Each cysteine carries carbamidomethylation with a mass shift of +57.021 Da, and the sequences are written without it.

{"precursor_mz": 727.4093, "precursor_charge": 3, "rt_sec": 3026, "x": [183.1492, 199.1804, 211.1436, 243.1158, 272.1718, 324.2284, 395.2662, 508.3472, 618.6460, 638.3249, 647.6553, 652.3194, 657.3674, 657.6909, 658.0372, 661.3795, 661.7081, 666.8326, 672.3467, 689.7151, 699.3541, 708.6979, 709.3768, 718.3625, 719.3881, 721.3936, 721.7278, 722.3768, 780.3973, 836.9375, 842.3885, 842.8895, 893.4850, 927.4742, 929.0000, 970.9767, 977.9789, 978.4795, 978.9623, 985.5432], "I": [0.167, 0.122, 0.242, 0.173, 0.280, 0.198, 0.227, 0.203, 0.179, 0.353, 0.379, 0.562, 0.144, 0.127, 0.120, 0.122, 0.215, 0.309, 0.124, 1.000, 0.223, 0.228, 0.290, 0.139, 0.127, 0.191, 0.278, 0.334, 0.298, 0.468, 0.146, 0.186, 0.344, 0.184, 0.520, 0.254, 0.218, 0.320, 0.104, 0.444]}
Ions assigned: 638.32 y11 2+, 666.83 y12 2+ +G, 780.40 y14 2+ +NI, 836.94 y15 2+ +L, 893.49 y16 2+ +I, 929.00 y17 2+ +A, 985.54 y18 2+ +I, 657.37 y18 3+, 689.72 y19 3+ +P, 211.14 b2 +LP, 324.23 b3 +I, 395.27 b4 +A, 508.35 b5 +I, 183.15 a2, 721.73 parent-NH3 3+
Proposed peptides:
* LPIAILNIGPTRSDDLACLK | 90%
Modified residues: only the fixed ones | Chemical formula: C96H166N26O29S | Theoretical neutral mass: 2179.2035 Da | Explained intensity: 49% | Cleavages seen: 8 of 19 | Neutral mass: 2179.206 Da

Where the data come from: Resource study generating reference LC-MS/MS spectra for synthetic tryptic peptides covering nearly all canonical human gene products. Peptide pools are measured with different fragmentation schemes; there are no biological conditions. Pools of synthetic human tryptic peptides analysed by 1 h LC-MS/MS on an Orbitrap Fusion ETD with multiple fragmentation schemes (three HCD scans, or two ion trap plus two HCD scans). Sample details: run type: standard. Fragmentation method: HCD. The sample consists of synthetic peptides.